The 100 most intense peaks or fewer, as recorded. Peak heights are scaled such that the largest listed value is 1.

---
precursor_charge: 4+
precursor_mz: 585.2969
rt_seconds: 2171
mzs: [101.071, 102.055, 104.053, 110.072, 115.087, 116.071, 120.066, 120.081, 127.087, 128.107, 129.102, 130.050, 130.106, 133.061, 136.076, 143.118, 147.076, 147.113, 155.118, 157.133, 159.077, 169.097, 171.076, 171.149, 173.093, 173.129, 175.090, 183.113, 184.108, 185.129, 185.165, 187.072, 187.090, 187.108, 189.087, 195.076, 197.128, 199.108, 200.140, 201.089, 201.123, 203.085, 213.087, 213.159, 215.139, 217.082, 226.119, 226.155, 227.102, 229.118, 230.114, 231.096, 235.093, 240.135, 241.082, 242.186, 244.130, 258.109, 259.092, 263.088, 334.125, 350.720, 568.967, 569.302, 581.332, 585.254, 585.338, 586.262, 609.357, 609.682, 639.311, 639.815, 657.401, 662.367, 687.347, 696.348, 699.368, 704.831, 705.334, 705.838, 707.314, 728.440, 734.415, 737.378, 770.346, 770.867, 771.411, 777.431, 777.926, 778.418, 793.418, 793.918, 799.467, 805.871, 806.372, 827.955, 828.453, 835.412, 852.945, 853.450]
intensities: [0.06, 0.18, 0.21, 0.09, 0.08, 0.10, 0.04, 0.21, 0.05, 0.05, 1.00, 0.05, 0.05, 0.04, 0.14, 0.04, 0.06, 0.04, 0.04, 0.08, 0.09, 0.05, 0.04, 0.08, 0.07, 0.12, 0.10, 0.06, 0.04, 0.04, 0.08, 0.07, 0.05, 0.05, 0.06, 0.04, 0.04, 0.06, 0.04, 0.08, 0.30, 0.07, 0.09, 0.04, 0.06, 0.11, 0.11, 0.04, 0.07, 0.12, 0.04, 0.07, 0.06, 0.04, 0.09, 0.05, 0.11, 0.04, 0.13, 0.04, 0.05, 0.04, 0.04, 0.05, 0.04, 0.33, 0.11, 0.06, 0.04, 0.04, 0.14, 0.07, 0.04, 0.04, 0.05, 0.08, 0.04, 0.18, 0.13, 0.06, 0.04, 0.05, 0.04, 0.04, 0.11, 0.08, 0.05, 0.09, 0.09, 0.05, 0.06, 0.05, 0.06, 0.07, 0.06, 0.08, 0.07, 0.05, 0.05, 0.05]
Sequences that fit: {"KKAITDAAMMAEELKKEQDTS": "90%"}
Mods: none
Elemental formula: C97H168N26O36S2
Calculated mass: 2337.1556 Da
Matched intensity: 31%
Cleavages seen: 8 of 20
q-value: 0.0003
Residues the ladder does not order: A3-D6, A11-L14, K16-S21
Fragment annotation: 707.314 = y6; 835.412 = y7 +K; 639.311 = y11(2+); 704.831 = y12(2+) +M; 770.346 = y13(2+) +M; 805.871 = y14(2+) +A; 129.102 = b2(2+) +KK; 657.401 = b6; 728.440 = b7 +A; 799.467 = b8 +A; 189.087 = y2-H2O; 258.109 = internal-DAA; 334.125 = internal-AMM; 101.071 = immonium Q; 102.055 = immonium E; 104.053 = immonium M; 639.815 = y11(2+) M+1; 705.334 = y12(2+) M+1; 705.838 = y12(2+) M+2; 806.372 = y14(2+) M+1

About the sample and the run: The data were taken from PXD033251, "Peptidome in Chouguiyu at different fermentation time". Sample species: Siniperca chuatsi. Experimental condition: material: fermented fish (Chouguiyu); treatment: spontaneous fermentation; time: 8 days fermentation; extract: peptide extract (0.01 M HCl, ethanol deproteinised). Measurement was carried out with no protease digestion. Spectra were recorded on Q Exactive HF using HCD fragmentation.